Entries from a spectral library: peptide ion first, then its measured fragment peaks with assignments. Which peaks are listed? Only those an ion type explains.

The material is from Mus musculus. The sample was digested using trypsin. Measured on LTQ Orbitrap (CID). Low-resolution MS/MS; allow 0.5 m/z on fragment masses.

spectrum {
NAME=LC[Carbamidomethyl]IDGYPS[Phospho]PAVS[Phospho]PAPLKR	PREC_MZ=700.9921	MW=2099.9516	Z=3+
      m/z    height Annotation
   274.10      0.11        b2
   341.29      0.06      y6²⁺
   387.25      0.03        b3
   424.77      0.14      y7²⁺
   513.25      0.08        y4
   558.25      0.07     y10²⁺
   641.28      0.17 y12-H3PO4²⁺
   668.46      0.95 p-H3PO4³⁺
   690.45      0.70     y12²⁺
   722.32      0.08        b6
   751.60      0.11 y14-H3PO4²⁺
   772.07      0.06     y13²⁺
   800.53      0.23     y14²⁺
   809.10      0.13 y15-H3PO4²⁺
   848.33      0.06        y7
   857.96      0.30     y15²⁺
   865.73      0.39 y16-H3PO4²⁺
   914.57      1.00     y16²⁺
   994.45      0.07     y17²⁺
  1253.31      0.07       b11
}
Match confidence: 0.99

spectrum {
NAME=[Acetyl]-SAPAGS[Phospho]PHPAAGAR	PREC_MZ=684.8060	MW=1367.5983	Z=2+
      m/z    height Annotation
   535.79      0.10 y12-H3PO4²⁺
   542.31      0.06        y6
   571.21      0.05 y13-H3PO4²⁺
   584.95      0.17     y12²⁺
   635.96      1.00 p-H3PO4²⁺
   675.82      0.12   p-H2O²⁺
   729.02      0.02  b8-H3PO4
   776.34      0.05        y8
   777.23      0.02      y8+i
   973.42      0.01 y11-H3PO4
  1000.11      0.02       y10
}
Match confidence: 0.99

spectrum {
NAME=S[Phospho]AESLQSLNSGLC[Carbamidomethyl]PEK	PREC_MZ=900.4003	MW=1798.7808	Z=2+
      m/z    height Annotation
   368.06      0.09        b3
   373.15      0.36        y3
   470.06      0.13  b5-H3PO4
   515.21      0.08    y4-H2O
   533.22      0.65        y4
   550.04      0.16    b5-H2O
   598.15      0.22  b6-H3PO4
   646.23      0.07        y5
   703.42      0.28        y6
   716.94      0.14     y13²⁺
   781.65      0.10     y14²⁺
   790.31      0.35        y7
   798.38      0.32  b8-H3PO4
   851.43      0.98 p-H3PO4²⁺
   886.41      0.06    y8-H2O
   912.40      0.14  b9-H3PO4
  1017.30      0.28        y9
  1097.32      0.12       b10
  1104.36      1.00       y10
  1105.52      0.15     y10+i
  1169.33      0.30 b12-H3PO4
  1232.47      0.66       y11
  1233.52      0.07     y11+i
  1267.37      0.23       b12
  1329.45      0.21 b13-H3PO4
  1345.47      0.16       y12
  1409.46      0.20   b13-H2O
  1427.36      0.23       b13
  1428.41      0.06     b13+i
  1432.56      0.40       y13
  1433.46      0.09     y13+i
}
Match confidence: 0.98